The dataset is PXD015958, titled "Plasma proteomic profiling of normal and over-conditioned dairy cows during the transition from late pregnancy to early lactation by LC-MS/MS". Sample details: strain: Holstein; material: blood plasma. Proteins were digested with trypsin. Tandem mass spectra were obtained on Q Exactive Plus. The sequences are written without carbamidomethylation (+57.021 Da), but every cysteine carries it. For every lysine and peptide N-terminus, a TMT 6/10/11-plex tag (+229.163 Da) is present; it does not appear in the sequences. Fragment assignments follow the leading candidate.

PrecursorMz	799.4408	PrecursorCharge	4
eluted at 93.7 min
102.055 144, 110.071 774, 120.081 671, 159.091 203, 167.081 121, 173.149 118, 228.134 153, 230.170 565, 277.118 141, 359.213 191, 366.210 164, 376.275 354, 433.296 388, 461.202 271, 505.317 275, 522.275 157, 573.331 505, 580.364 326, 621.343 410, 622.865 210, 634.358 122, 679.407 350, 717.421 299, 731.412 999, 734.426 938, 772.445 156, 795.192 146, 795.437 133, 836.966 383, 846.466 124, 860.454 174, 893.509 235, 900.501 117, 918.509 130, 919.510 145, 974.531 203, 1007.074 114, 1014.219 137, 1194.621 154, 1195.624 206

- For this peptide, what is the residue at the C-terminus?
  Lysine (K).

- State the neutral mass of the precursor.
  By the relation M = (m/z − 1.00728) × 4, M is 3193.734 Da.

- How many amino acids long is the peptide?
  Residue count: 22.

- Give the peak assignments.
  {"102.055": "immonium E", "110.071": "immonium H", "120.081": "immonium F", "159.091": "immonium W", "228.134": "int LN", "230.170": "whole tag", "359.213": "y4²⁺", "376.275": "y1", "433.296": "y2", "573.331": "b7²⁺", "580.364": "y3", "622.865": "b8²⁺", "679.407": "b9²⁺", "717.421": "y4", "772.445": "b10²⁺", "795.192": "parent-NH3⁴⁺", "795.437": "parent-NH3⁴⁺+i", "836.966": "b11²⁺", "846.466": "y5", "893.509": "b12²⁺", "974.531": "y6", "1007.074": "b14²⁺"}

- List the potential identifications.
  TVGGKEDVIWELLNHAQEHFGK (prob. 99%)
Probably mixed in: EYVLPSFEVQLEPEEK, 3+, precursor 798.77. Ions: y2 505.317, b2 522.275, b3 621.343, y3 634.358, y4 731.412, b4 734.426, y5 860.454, b6 918.509, b8 1194.621